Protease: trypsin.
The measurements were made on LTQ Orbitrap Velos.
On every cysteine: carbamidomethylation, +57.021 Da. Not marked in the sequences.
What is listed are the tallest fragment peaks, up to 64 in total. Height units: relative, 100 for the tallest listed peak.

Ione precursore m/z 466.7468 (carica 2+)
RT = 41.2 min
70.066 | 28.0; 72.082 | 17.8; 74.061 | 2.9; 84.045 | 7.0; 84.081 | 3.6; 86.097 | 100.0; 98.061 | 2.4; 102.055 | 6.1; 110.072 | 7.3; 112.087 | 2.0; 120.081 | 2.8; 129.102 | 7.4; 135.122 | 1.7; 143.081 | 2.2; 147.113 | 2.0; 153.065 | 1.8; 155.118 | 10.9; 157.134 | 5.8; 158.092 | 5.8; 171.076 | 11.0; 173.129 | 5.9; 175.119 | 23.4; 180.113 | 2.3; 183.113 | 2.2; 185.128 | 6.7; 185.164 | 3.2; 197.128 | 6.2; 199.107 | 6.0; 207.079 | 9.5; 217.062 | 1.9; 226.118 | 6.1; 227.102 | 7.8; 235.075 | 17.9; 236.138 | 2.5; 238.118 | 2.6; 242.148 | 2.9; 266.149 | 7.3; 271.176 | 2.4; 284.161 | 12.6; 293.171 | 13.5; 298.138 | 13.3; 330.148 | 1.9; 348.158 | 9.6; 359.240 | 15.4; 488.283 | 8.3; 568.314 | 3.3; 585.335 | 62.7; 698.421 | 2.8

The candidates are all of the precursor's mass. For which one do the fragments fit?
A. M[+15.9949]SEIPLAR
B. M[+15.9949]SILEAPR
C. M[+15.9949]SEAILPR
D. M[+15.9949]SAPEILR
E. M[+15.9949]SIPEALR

E
Count the b and y ions that match: 4 for A, 6 for B, 3 for C, 3 for D and 8 for E.

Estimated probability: 0.99
Peak annotations:
70.07 → imm P
84.05 → imm E-H2O
86.10 → imm L/I
102.06 → imm E
112.09 → imm R-NH3
157.13 → internal-AL-CO
158.09 → y1-NH3
171.08 → b2-CH4SO
175.12 → y1
185.13 → internal-AL
199.11 → internal-PE-CO
207.08 → a2
217.06 → b2-H2O
227.10 → internal-PE
235.08 → b2
271.18 → y2-NH3
284.16 → b3-CH4SO
293.17 → y5++
298.14 → internal-PEA
330.15 → b3-H2O
348.16 → b3
359.24 → y3
488.28 → y4
568.31 → y5-NH3
585.34 → y5
698.42 → y6